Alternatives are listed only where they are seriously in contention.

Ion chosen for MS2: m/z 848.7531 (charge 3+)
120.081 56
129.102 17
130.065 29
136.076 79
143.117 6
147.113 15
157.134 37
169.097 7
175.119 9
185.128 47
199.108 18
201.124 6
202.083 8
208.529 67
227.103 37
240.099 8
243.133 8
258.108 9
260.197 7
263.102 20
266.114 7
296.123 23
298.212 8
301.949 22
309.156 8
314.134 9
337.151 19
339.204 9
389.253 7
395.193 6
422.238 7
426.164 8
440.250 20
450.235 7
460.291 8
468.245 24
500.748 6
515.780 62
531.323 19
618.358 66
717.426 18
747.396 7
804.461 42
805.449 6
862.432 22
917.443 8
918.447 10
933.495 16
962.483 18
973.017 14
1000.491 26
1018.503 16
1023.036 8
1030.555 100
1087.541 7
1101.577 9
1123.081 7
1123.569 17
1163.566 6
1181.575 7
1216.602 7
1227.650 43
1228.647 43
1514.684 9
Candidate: APGLTWYQTYFDAPESVSAATIR (prob. 99%)
Formula: C117H170N28O36
Monoisotopic mass: 2543.2333 Da
Explained intensity: 57%
Bonds covered: 17 of 22
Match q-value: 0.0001
Neutral mass: 2543.237 Da
Residues whose order the peaks leave open: A1-P2, G3-L4, W6-Q8, T21-I22
Ion assignments:
175.119  y1
389.253  y3
460.291  y4
531.323  y5
618.358  y6
717.426  y7
804.461  y8
933.495  y9
1030.555  y10
515.780  y10²⁺
1101.577  y11
1216.602  y12
169.097  b2
339.204  b4
440.250  b5
917.443  b8
1018.503  b9
1181.575  b10
1514.684  b13
422.238  b5-H2O
1000.491  b9-H2O
1163.566  b10-H2O
199.108  internal PE-CO
227.103  internal PE
263.102  internal FD
296.123  internal PES-H2O
314.134  internal PES
426.164  internal YFD
120.081  imm F
136.076  imm Y
918.447  b8+i

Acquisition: Sample origin: Arabidopsis thaliana. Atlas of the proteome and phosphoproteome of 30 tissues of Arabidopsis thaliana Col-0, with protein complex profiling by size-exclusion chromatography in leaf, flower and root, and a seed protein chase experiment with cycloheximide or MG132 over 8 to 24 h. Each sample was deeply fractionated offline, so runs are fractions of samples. Conditions of this sample: strain: Columbia-0; genotype: wild type. Peptides were generated by digestion with trypsin. For these measurements the instrument was Q Exactive HF and fragmentation was done by HCD.